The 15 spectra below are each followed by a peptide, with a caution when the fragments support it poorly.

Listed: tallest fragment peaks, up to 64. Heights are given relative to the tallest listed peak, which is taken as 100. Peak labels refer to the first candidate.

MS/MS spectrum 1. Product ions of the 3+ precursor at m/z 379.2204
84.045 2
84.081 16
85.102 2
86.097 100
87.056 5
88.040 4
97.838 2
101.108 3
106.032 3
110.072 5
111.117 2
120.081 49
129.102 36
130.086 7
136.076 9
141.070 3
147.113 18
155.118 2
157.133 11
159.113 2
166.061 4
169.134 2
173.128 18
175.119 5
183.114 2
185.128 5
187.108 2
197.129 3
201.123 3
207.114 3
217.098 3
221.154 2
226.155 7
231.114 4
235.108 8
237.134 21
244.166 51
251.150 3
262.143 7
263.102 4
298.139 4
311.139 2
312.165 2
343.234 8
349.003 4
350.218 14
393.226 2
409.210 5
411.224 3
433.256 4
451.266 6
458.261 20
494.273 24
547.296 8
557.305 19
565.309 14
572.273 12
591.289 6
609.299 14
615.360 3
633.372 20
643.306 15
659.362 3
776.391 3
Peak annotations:
147.113 y_1 +K
244.166 y_2 +P
343.234 y_3 +V
458.261 y_4 +D
237.134 b_2 +VH
350.218 b_3 +I
451.266 b_4 +T
565.309 b_5 +N
129.102 y_1-H2O
130.086 y_1-NH3
226.155 y_2-H2O
433.256 b_4-H2O
547.296 b_5-H2O
776.391 b_7-NH3
169.134 int(VP-CO)
197.129 int(VP)
251.150 int(HI)
84.081 immonium K-NH3
86.097 immonium L/I
87.056 immonium N
88.040 immonium D
101.108 immonium K
110.072 immonium H
Putative peptide: VHITNIDVPK
ID confidence: firm
Modifications: none
Calculated monoisotopic mass: 1134.6397 Da
Matched intensity: 55%
Bonds covered: 8 of 9

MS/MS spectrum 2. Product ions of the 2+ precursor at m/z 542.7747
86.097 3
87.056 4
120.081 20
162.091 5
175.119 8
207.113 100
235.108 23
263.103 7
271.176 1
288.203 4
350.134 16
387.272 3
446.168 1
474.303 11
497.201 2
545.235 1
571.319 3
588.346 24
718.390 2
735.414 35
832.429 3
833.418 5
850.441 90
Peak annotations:
175.119 y_1 +R
288.203 y_2 +L
387.272 y_3 +V
474.303 y_4 +S
588.346 y_5 +N
735.414 y_6 +F
850.441 y_7 +D
235.108 b_2 +SF
350.134 b_3 +D
497.201 b_4 +F
271.176 y_2-NH3
571.319 y_5-NH3
718.390 y_6-NH3
832.429 y_7-H2O
833.418 y_7-NH3
207.113 a_2
263.103 int(FD)
86.097 immonium L/I
87.056 immonium N
120.081 immonium F
Putative peptide: SFDFNSVLR
ID confidence: firm
Modifications: none
Calculated monoisotopic mass: 1083.5349 Da
Matched intensity: 98%
Bonds covered: 7 of 8

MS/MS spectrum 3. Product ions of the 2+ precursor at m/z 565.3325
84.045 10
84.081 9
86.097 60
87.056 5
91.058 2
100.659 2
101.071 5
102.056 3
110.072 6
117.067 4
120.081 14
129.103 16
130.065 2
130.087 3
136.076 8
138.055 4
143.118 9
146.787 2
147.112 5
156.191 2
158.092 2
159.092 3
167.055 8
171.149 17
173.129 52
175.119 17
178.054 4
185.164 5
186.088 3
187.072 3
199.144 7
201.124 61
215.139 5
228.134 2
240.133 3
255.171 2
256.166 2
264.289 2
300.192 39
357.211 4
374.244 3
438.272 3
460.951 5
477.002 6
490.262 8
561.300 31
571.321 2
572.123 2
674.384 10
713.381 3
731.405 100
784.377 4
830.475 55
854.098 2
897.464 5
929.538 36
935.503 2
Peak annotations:
175.119 y_1 +R
490.262 y_4 +TVD
561.300 y_5 +A
674.384 y_6 +I
731.405 y_7 +G
830.475 y_8 +V
929.538 y_9 +V
201.124 b_2 +SI
300.192 b_3 +V
158.092 y_1-NH3
438.272 b_5-H2O
173.129 a_2
171.149 int(VV-CO)
199.144 int(VV)
256.166 int(VVG)
86.097 immonium L/I
Putative peptide: SIVVGIATVDR
ID confidence: firm
Modifications: none
Calculated monoisotopic mass: 1128.6503 Da
Matched intensity: 72%
Bonds covered: 7 of 10

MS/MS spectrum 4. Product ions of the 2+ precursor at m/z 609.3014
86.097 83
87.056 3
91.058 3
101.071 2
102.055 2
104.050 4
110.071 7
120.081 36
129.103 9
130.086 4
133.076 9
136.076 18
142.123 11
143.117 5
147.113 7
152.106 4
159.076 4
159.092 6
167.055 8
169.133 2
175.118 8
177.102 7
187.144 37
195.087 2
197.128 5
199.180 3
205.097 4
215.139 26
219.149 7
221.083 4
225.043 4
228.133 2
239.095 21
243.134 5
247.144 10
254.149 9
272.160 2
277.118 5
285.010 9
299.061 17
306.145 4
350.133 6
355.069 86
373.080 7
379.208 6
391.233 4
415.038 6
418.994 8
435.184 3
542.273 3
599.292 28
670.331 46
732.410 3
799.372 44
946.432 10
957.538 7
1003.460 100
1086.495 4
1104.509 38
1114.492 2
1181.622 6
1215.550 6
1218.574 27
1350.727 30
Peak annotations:
175.118 y_1 +R
379.208 y_3 +GF
542.273 y_4 +Y
599.292 y_5 +G
670.331 y_6 +A
799.372 y_7 +E
946.432 y_8 +F
1003.460 y_9 +G
1104.509 y_10 +T
215.139 b_2 +IT
272.160 b_3 +G
1086.495 y_10-H2O
197.128 b_2-H2O
254.149 b_3-H2O
187.144 a_2
159.076 int(TG)
177.102 int(GF-CO)
205.097 int(GF)
277.118 int(FE)
306.145 int(TGF)
435.184 int(TGFE)
86.097 immonium L/I
102.055 immonium E
120.081 immonium F
136.076 immonium Y
Putative peptide: ITGFEAGYGFR
ID confidence: firm
Modifications: none
Calculated monoisotopic mass: 1216.5877 Da
Matched intensity: 59%
Bonds covered: 9 of 10

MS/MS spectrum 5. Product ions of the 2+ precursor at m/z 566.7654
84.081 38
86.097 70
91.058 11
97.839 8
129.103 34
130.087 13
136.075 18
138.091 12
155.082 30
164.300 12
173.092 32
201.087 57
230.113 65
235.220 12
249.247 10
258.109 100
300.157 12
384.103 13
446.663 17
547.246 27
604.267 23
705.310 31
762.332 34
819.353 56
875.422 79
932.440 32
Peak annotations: no assignments
Putative peptide: unassigned

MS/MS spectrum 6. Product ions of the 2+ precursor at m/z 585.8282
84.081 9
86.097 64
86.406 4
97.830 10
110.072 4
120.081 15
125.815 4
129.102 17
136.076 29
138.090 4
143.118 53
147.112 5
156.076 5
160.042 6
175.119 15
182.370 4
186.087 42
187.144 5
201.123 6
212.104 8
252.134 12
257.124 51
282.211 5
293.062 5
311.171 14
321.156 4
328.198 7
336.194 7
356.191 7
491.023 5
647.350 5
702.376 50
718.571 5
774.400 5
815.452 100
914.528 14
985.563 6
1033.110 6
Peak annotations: no assignments
Putative peptide: no confident match

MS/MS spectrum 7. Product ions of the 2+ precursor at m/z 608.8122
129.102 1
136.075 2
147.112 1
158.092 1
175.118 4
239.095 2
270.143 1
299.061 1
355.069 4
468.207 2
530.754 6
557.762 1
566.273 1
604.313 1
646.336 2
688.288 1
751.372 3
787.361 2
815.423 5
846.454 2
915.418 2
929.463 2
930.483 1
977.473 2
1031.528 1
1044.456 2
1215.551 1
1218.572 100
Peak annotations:
147.112 y_1 +K
646.336 y_6
846.454 y_8 +TV
1031.528 y_10 +GQ
129.102 y_1-H2O
158.092 a_2
Putative peptide: ANGQTVLAEGEK
ID confidence: good
Modifications: none
Calculated monoisotopic mass: 1215.6095 Da
Matched intensity: 5%
Bonds covered: 4 of 11

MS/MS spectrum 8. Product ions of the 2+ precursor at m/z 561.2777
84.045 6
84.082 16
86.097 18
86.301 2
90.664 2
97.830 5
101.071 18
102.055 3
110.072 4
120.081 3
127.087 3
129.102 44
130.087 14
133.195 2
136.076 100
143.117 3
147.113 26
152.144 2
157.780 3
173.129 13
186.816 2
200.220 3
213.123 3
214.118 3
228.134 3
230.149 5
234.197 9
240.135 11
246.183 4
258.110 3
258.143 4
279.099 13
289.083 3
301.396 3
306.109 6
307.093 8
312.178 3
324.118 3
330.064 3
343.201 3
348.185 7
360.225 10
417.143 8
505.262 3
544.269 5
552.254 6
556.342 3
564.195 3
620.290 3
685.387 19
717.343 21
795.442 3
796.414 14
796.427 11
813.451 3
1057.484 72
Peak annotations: no assignments
Putative peptide: no reliable match

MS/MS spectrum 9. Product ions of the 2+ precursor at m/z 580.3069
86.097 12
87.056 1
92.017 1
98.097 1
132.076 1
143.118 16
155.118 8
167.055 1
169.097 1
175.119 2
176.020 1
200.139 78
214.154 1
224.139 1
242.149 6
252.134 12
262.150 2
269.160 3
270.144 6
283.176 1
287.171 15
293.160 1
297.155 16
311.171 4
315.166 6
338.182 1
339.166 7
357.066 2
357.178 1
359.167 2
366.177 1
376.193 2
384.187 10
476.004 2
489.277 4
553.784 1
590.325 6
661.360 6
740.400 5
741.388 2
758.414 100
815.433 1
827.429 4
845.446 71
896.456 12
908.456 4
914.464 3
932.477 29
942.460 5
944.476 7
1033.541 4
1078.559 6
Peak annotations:
175.119 y_1 +R
932.477 y_8
357.178 b_3 +NIE
827.429 b_7
914.464 b_8 +S
339.166 b_3-H2O
896.456 b_8-H2O
87.056 a_1
200.139 a_2
86.097 immonium L/I
Putative peptide: NIEVQKDSAR
ID confidence: tentative

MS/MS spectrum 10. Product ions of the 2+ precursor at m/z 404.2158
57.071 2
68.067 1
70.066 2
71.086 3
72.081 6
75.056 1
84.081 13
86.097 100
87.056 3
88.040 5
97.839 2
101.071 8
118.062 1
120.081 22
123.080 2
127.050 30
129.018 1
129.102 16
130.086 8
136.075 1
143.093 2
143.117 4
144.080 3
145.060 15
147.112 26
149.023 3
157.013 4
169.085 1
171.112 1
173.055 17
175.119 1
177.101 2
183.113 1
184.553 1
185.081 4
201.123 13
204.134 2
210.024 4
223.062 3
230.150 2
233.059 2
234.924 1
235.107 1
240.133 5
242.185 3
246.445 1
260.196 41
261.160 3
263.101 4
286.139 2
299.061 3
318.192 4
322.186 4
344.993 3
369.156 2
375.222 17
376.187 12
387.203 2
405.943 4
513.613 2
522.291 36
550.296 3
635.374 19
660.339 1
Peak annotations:
147.112 y_1 +K
260.196 y_2 +L
375.222 y_3 +D
522.291 y_4 +F
635.374 y_5 +L
318.192 y_5^2
173.055 b_2 +GD
286.139 b_3 +L
129.102 y_1-H2O
130.086 y_1-NH3
242.185 y_2-H2O
145.060 a_2
235.107 int(FD-CO)
261.160 int(LF)
263.101 int(FD)
376.187 int(DLF)
84.081 immonium K-NH3
86.097 immonium L/I
88.040 immonium D
120.081 immonium F
Putative peptide: GDLFDLK
ID confidence: fair

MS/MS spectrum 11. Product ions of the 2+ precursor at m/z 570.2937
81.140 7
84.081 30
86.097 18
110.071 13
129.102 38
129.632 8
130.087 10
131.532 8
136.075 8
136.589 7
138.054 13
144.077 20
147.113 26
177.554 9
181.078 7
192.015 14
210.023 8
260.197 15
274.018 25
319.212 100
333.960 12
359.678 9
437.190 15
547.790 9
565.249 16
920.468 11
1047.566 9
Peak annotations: no assignments
Putative peptide: unknown

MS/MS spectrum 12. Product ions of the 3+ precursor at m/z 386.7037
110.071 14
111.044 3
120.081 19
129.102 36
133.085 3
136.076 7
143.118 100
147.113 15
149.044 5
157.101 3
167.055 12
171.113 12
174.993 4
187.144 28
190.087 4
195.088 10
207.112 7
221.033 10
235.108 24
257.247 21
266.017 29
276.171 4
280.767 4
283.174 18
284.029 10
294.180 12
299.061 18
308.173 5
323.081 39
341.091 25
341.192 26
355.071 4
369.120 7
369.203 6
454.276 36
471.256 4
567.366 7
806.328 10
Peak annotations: no assignments
Putative peptide: unidentified

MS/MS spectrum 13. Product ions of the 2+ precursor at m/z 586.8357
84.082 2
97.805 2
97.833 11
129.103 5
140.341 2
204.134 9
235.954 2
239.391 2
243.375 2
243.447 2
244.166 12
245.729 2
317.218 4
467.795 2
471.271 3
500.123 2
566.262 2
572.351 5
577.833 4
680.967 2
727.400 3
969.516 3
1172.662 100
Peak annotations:
204.134 y_2 +GK
317.218 y_3 +L
727.400 b_6
129.103 y_1-H2O
577.833 p-H2O^2
1172.662 p
84.082 immonium K-NH3
Putative peptide: RAIEKEELGK
ID confidence: good
Modifications: none
Calculated monoisotopic mass: 1171.6561 Da
Matched intensity: 69%
Bonds covered: 3 of 9

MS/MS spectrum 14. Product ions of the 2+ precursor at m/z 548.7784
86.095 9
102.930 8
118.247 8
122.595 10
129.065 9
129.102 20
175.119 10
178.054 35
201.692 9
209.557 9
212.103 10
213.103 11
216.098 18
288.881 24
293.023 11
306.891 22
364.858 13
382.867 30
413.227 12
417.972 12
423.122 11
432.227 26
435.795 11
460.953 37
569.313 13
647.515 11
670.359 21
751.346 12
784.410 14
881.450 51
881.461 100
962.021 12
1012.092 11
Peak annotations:
175.119 y_1 +R
413.227 y_3 +TH
569.313 y_5 +GV
670.359 y_6 +T
784.410 y_7 +N
881.461 y_8 +P
216.098 b_2 +TN
432.227 y_8-H2O^2
Putative peptide: TNPNTGVTHR
ID confidence: good
Modifications: none
Calculated monoisotopic mass: 1095.5421 Da
Matched intensity: 34%
Bonds covered: 6 of 9

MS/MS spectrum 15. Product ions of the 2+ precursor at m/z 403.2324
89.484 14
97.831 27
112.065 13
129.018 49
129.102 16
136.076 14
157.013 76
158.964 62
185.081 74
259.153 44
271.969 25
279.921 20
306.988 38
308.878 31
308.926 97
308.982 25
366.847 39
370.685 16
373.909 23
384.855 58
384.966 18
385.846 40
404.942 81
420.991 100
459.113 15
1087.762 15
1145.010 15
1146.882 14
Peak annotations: no assignments
Putative peptide: unknown

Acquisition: Sample origin: Flavobacterium johnsoniae. Cleaved with trypsin. Instrument | Q Exactive Plus. These are deconvoluted peaks, so an ion of higher charge, the precursor included, can appear at its 1+ m/z.